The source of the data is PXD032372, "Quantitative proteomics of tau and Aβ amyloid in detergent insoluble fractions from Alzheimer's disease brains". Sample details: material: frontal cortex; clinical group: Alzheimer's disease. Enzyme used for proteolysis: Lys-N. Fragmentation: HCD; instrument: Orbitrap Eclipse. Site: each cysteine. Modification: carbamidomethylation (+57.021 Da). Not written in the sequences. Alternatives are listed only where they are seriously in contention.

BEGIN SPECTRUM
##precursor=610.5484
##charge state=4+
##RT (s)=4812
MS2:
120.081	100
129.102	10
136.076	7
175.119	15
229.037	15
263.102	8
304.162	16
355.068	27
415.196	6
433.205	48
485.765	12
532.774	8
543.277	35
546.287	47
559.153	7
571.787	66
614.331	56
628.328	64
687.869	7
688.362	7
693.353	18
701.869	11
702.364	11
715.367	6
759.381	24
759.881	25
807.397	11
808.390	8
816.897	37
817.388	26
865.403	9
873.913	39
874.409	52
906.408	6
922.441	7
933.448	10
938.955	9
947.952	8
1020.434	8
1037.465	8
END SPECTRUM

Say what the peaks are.
y1 +R: 175.119
y2 +E: 304.162
y3 +E: 433.205
y4 +I: 546.287
y5 +F: 693.353
y6 +N: 807.397
y7 +D: 922.441
y8 +D: 1037.465
b8++: 485.765
b9++ +D: 543.277
b10++ +G: 571.787
b11++ +I: 628.328
b12++ +F: 701.869
b13++ +D: 759.381
b14++ +D: 816.897
b15++ +N: 873.913
y3-H2O: 415.196
y8-NH3: 1020.434
b14-NH3++: 808.390
b15-NH3++: 865.403
FD internal: 263.102
imm F: 120.081
b13++ isotope: 759.881
b15++ isotope: 874.409

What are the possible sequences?
RQLPFRGDDGIFDDNFIEER, very high

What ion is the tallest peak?
m/z 120.081 represents imm F, namely the immonium ion of phenylalanine.

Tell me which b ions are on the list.
b8, b9, b10, b11, b12, b13, b14 and b15.